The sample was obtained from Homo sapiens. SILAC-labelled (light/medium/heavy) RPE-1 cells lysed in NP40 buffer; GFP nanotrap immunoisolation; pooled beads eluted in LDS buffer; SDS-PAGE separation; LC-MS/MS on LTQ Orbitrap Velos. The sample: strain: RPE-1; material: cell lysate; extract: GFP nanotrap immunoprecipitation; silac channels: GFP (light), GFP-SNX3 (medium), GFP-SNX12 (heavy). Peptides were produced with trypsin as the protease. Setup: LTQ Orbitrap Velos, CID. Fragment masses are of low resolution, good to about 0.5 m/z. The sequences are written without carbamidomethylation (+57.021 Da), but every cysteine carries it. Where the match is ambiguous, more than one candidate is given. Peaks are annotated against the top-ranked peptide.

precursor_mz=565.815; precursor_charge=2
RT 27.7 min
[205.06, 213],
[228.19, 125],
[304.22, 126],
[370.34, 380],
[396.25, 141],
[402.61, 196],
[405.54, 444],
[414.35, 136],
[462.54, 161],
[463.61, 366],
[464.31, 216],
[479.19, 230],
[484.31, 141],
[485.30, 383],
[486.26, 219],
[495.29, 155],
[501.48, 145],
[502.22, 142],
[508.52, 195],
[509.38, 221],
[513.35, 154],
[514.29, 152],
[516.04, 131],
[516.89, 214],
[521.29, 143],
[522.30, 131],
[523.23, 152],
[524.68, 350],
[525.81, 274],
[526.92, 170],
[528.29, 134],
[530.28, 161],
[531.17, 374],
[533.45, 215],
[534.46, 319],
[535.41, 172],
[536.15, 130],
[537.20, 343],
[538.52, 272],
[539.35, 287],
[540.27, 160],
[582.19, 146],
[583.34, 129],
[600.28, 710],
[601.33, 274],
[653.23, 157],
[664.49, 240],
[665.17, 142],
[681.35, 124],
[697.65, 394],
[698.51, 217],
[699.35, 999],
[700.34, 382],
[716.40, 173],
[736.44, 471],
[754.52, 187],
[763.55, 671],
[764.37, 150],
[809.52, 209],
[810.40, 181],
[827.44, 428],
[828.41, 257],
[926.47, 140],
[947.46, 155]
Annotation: 370.34 (y3); 485.30 (y4); 600.28 (y5); 699.35 (y6); 827.44 (y7); 926.47 (y8); 463.61 (y8 2+); 537.20 (y9 2+); 205.06 (b2); 304.22 (b3); 531.17 (b5); 681.35 (y6-H2O); 601.33 (y5 M+1); 700.34 (y6 M+1); 828.41 (y7 M+1)
Peptide: GFVQVDDGR[+6.0201]K[+4.0251], very strong, 99%
PTMs: a heavy SILAC label on R9 and a SILAC label on K10 | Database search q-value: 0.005 | Species: Homo sapiens | Order not fixed by the main ion series: G8-K10